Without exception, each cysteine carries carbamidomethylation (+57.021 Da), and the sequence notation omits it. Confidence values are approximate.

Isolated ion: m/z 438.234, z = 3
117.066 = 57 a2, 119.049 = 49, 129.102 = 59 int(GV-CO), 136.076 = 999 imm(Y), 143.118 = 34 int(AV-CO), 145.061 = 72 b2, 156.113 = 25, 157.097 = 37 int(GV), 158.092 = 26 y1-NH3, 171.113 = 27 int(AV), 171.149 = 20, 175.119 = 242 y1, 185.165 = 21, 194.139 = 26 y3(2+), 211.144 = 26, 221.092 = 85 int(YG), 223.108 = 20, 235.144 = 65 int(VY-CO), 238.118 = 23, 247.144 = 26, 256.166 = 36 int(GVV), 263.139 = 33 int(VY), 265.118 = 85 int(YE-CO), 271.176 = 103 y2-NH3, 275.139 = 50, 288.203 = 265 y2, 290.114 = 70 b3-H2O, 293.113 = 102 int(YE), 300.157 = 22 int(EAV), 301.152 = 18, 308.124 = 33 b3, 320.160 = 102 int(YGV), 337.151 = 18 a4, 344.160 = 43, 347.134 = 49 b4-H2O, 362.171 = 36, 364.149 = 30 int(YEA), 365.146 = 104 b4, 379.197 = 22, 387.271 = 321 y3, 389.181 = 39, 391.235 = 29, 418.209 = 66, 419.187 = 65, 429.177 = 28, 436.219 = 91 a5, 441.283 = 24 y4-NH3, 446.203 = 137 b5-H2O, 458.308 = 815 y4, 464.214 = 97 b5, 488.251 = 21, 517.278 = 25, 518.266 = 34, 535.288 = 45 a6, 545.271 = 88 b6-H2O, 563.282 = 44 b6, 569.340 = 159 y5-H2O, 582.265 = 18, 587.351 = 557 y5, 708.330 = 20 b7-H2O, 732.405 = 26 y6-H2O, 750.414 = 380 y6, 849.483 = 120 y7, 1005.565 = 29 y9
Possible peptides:
- GSYGVVYEAVIR: 0.99
Mods: none
Formula: C60H93N15O18
Calculated monoisotopic mass: 1311.6823 Da
Explained intensity: 89%
Bonds covered: 10 of 11
From protein: Serine/threonine-protein kinase PDIK1L (PDIK1L, Q8N165)
Residues: 17-28
Taxon: Homo sapiens
Precursor neutral mass: 1311.680 Da

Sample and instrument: Derived from Homo sapiens. Proteins were proteolysed with trypsin. Fragment ions were generated by HCD.